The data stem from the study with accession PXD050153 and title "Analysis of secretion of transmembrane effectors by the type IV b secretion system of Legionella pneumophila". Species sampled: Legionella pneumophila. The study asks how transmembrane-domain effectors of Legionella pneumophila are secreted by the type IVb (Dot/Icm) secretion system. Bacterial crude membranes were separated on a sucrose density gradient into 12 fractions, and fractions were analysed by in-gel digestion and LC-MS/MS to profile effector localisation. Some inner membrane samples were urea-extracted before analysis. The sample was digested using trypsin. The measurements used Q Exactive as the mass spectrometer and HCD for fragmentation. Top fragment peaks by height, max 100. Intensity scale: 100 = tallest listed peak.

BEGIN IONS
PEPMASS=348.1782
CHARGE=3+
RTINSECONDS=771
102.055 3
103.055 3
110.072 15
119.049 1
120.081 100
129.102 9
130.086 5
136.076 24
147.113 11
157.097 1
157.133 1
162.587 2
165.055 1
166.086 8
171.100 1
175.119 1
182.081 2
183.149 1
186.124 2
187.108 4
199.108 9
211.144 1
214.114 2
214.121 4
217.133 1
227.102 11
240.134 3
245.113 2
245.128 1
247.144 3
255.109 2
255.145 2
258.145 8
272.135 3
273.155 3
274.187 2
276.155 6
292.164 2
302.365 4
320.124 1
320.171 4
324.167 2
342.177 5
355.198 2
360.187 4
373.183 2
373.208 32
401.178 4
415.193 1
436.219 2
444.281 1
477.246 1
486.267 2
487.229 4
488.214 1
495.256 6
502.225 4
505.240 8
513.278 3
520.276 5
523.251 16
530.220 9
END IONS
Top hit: KGSSYFPEK
Posterior probability: 99%
Calculated monoisotopic mass: 1041.5131 Da
Bonds covered: 7 of 8
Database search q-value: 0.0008
Protein match: L,D-transpeptidase (C3928_05260, A0A133X7G3)
Location: 44-52
Fragment assignments:
102.055: Imm-E
120.081: Imm-F
129.102: y1-H2O
130.086: y1-NH3
136.076: Imm-Y
147.113: y1
186.124: b2
187.108: y3++
199.108: int(PE-CO)
217.133: int(FP-CO)
227.102: int(PE)
245.128: int(FP)
255.145: b3-H2O
258.145: y2-H2O
273.155: b3
276.155: y2
342.177: y5++
355.198: y3-H2O
360.187: b4
373.208: y3
495.256: a5
505.240: b5-H2O
520.276: y4
523.251: b5